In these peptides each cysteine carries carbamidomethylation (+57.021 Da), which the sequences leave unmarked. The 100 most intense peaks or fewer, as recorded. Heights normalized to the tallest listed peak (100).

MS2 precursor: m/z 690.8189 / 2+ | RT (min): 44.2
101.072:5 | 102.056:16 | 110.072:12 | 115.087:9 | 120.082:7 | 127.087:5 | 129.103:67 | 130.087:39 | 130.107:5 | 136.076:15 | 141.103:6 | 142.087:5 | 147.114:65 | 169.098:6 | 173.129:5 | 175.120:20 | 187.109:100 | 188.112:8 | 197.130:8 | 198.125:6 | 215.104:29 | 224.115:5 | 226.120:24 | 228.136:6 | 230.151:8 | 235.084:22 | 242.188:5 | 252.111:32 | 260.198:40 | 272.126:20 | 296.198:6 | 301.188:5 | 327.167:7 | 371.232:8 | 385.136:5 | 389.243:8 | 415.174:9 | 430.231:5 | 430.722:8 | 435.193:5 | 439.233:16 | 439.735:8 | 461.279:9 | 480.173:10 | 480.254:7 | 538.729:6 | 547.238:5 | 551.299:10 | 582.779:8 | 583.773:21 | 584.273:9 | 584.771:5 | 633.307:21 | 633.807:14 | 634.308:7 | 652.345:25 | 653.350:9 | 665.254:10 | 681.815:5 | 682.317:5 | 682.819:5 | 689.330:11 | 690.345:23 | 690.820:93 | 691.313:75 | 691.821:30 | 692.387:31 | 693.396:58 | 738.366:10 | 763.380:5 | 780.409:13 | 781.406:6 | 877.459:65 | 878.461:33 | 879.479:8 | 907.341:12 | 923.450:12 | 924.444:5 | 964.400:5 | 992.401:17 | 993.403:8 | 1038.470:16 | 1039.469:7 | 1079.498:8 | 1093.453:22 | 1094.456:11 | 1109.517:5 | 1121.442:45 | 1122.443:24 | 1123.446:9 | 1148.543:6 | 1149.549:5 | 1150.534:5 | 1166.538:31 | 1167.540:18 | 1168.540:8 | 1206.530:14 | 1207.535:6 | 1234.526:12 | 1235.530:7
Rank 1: DVGADGQPTEELK plus a sodium ion in place of a proton (+21.982 Da), site not determined
Reliability: 90%
Protein's organism: Candida albicans
Observed mass: 1379.623 Da
Fragment assignments: 101.072 is immonium Q; 102.056 is immonium E; 129.103 is y1-H2O; 130.087 is y1-NH3; 130.107 is y1-H2O 13C; 147.114 is y1; 187.109 is a2; 188.112 is a2 13C; 198.125 is int. QP-CO; 215.104 is b2; 226.120 is int. QP; 228.136 is int. VGA; 242.188 is y2-H2O; 260.198 is y2; 272.126 is b3; 327.167 is int. QPT; 371.232 is y3-H2O; 389.243 is y3; 480.173 is b5; 583.773 is y11^2+; 584.273 is y11^2+ 13C; 584.771 is y11^2+ 13C2; 633.307 is y12^2+; 633.807 is y12^2+ 13C; 634.308 is y12^2+ 13C2; 665.254 is b7; 681.815 is precursor-H2O^2+; 682.317 is precursor-H2O^2+ 13C; 682.819 is precursor-H2O^2+ 13C2; 690.820 is precursor^2+; 964.400 is a10; 992.401 is b10; 993.403 is b10 13C; 1038.470 is y9; 1039.469 is y9 13C; 1093.453 is a11; 1094.456 is a11 13C; 1109.517 is y10; 1121.442 is b11; 1122.443 is b11 13C; 1123.446 is b11 13C2; 1166.538 is y11; 1167.540 is y11 13C; 1168.540 is y11 13C2; 1206.530 is a12; 1207.535 is a12 13C; 1234.526 is b12; 1235.530 is b12 13C

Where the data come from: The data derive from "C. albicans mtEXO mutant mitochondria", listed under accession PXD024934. The sample was sourced from Candida albicans. The sample: material: isolated mitochondria; extract: FASP trypsin digest. Digested with trypsin. Acquisition: HCD on LTQ Orbitrap Elite.